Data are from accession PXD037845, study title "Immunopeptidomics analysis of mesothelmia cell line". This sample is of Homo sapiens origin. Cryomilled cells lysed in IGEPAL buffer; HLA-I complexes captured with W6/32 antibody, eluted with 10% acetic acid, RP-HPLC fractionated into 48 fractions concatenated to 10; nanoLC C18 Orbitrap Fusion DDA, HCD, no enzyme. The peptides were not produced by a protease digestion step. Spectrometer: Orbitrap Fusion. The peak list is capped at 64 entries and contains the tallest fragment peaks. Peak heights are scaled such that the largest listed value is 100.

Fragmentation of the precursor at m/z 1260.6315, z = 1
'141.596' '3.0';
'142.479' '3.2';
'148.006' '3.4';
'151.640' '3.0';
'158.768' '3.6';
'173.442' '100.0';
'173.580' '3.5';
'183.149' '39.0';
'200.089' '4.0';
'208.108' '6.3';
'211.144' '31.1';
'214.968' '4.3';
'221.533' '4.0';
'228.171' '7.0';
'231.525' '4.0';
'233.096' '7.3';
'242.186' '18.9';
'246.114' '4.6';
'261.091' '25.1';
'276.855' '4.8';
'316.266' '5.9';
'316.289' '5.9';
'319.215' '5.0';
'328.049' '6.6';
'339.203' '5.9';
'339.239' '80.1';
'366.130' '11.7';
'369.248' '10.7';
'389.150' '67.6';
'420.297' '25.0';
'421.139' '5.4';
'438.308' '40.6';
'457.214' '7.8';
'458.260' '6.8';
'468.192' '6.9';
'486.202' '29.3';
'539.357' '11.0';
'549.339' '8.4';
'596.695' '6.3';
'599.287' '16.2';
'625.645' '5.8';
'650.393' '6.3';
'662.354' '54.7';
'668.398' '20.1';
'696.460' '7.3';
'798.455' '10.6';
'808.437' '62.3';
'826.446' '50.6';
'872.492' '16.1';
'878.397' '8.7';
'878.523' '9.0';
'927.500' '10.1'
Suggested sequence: MEQPIKVTEW (almost certain, 99%)
Molecular formula: C57H89N13O17S
Theoretical neutral mass: 1259.6220 Da
Error: +1.8 ppm
Share of listed intensity explained: 57%
Cleavages seen: 6 of 9
Organism: Homo sapiens
Ions assigned:
int(PIK): 339.24
b3: 389.15
b7-H2O: 808.44
y5: 662.35
b7: 826.45
int(PIKV): 438.31
b4: 486.20
b2: 261.09
int(PIKVTE): 668.40
b5: 599.29
y7: 872.49
int(PIKVT): 539.36
a7: 798.46
b8: 927.50
a2: 233.10
int(KVTE): 458.26
int(QPI): 339.20